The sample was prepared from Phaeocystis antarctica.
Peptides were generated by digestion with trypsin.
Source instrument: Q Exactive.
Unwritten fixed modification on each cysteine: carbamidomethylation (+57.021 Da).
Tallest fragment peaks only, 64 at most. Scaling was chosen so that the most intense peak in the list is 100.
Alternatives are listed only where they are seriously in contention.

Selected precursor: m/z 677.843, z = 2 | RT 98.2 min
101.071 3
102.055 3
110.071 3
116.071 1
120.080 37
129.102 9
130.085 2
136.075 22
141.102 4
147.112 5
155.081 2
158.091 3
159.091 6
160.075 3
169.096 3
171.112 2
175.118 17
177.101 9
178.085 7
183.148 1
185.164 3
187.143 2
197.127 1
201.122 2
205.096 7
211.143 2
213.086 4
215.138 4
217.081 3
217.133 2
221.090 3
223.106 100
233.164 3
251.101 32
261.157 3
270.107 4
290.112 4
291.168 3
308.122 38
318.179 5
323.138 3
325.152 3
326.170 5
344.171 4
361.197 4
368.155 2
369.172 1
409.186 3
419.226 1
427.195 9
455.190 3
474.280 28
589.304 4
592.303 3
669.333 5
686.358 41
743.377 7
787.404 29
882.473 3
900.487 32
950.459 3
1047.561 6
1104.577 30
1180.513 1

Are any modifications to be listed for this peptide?
No.

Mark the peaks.
a2: 223.106
y5: 686.358
b3: 308.122
imm(F): 120.080
y7: 900.487
b2: 251.101
y9: 1104.577
y6: 787.404
y3: 474.280
imm(Y): 136.075
y1: 175.118
int GF-CO: 177.101
a4: 427.195
int GF: 205.096
y8: 1047.561
imm(W): 159.091
int GFL: 318.179
int PDL: 326.170
int LT: 215.138
int PD: 213.086
b3-H2O: 290.112
y2: 361.197
y4: 589.304
y2-NH3: 344.171
y7-H2O: 882.473
b4: 455.190
int FL-CO: 233.164
y1-NH3: 158.091
int YG: 221.090
int FL: 261.157
int LT-CO: 187.143
int GFLT: 419.226
int LT-H2O: 197.127

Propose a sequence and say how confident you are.
SYGFLTPDLWR (very strong, 99%)